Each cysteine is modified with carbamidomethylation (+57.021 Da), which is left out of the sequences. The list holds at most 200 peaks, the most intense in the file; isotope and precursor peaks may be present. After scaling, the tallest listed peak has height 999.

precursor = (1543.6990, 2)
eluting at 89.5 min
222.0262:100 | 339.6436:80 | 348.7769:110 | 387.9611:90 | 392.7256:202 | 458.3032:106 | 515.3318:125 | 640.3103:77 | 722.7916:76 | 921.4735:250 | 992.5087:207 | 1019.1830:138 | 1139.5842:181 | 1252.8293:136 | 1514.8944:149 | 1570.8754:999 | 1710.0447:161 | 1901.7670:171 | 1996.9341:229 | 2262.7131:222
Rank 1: (pyro)-QSTPSCTCLAWSADGQTLFAGFSDNLIR
Chance of being right: 60%
Neutral mass: 3085.383 Da
Labelled peaks: 515.3318 = y4; 921.4735 = y8; 992.5087 = y9; 1139.5842 = y10

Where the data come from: Species: Schistosoma mansoni. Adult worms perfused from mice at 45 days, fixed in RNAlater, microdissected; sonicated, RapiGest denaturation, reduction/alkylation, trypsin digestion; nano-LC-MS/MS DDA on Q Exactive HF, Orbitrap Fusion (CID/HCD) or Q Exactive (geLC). Conditions of this sample: material: esophageal fragment; time: adult, 45 days after mouse infection. The protease here was trypsin.